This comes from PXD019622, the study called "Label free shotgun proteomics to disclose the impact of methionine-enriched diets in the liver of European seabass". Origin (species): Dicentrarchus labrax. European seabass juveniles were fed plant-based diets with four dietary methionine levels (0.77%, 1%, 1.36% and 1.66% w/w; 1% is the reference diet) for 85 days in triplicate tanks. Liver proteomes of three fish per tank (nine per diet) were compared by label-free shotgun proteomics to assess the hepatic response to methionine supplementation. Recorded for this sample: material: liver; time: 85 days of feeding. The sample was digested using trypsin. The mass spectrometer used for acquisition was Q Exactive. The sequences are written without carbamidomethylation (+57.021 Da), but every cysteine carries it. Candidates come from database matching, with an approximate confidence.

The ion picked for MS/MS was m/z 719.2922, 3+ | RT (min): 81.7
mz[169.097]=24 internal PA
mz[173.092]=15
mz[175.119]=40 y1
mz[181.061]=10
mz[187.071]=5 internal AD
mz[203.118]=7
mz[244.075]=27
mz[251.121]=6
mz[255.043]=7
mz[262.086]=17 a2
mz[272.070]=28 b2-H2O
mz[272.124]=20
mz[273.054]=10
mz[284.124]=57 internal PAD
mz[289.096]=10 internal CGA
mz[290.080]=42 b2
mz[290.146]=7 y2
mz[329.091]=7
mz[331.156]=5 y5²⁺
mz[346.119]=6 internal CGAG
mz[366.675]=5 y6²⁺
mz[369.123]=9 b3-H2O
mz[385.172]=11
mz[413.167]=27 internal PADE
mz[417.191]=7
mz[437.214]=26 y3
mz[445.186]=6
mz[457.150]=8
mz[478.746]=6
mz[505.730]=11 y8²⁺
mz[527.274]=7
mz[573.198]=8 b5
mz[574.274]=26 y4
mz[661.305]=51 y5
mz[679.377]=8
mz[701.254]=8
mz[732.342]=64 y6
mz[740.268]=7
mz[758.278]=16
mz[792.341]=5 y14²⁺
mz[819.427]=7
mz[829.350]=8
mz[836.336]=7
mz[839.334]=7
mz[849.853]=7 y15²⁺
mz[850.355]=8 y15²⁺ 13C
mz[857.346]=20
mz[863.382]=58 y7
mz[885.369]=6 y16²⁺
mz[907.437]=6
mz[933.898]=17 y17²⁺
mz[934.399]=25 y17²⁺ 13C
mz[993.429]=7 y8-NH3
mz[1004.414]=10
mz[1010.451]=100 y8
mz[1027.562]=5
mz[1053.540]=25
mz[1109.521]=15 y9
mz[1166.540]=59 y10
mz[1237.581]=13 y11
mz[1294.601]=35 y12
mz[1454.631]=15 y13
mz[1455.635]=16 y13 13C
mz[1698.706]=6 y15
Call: ECPADECGAGVFMASHFDR
Match probability: 0.99
Formula: C89H130N26O31S3
Monoisotopic mass: 2154.8557 Da
Precursor error: -0.5 ppm
Bond coverage: 17 of 18
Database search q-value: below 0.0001
Organism: Dicentrarchus labrax
Observed mass: 2154.855 Da